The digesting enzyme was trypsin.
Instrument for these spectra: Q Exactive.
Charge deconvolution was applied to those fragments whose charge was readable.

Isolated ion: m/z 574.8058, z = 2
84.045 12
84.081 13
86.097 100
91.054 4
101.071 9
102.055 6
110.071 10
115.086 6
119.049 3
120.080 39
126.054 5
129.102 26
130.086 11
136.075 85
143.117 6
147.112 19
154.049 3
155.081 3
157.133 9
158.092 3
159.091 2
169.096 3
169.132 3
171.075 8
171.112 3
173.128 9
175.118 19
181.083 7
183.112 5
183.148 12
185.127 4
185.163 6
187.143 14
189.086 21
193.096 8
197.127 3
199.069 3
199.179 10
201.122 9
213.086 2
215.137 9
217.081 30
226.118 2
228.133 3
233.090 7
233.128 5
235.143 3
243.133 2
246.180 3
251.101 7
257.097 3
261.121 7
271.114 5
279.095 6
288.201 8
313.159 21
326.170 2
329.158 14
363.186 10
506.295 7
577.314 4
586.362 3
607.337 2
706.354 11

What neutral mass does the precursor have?
(m/z − 1.00728) × 2 = 1147.597 Da.

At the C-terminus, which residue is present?
It is lysine (K).

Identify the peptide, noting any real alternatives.
  SELIETLSEK [very high]

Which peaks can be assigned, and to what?
- immonium E-H2O, 84.045
- immonium K-NH3, 84.081
- immonium L/I, 86.097
- immonium E, 102.055
- y(1)-H2O, 129.102
- y(1)-NH3, 130.086
- y(1), 147.112
- a(2), 189.086
- b(2)-H2O, 199.069
- b(2), 217.081
- y(3), 363.186
- y(5), 577.314
- y(6), 706.354

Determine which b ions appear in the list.
b2.

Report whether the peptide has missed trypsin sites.
Count: 0.